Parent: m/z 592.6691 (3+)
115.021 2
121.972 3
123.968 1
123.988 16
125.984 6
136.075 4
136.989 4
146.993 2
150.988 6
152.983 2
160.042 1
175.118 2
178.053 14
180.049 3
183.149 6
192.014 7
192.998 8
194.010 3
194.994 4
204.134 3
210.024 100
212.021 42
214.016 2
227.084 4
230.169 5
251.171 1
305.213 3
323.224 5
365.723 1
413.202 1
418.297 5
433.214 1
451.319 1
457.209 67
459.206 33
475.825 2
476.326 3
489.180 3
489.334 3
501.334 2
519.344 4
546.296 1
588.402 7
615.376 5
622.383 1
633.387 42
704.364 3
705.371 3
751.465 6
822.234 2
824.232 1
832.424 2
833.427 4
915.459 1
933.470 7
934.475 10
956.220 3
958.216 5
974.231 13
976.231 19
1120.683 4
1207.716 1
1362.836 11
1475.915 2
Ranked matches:
1. (+304.21)-AIVYMANSGGGK(+304.21) (highly likely)
Modifications: a TMTpro tag on the N-terminus and a TMTpro tag on K12
Intensity explained: 5%
Backbone bonds with an ion: 5 of 11
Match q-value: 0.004
Measured neutral mass: 1774.985 Da
Order not shown by the fragments: A1-I2, M5-S8
Peak assignments: 588.402 -> b3, 751.465 -> b4, 136.075 -> immonium Y, 489.334 -> b2, 305.213 -> intact tag, 451.319 -> y1, 622.383 -> y4

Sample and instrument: Proteins were digested with trypsin. The data come from Orbitrap Exploris 480. Multiply charged fragments may be listed at their singly charged m/z, since the data were charge-deconvoluted.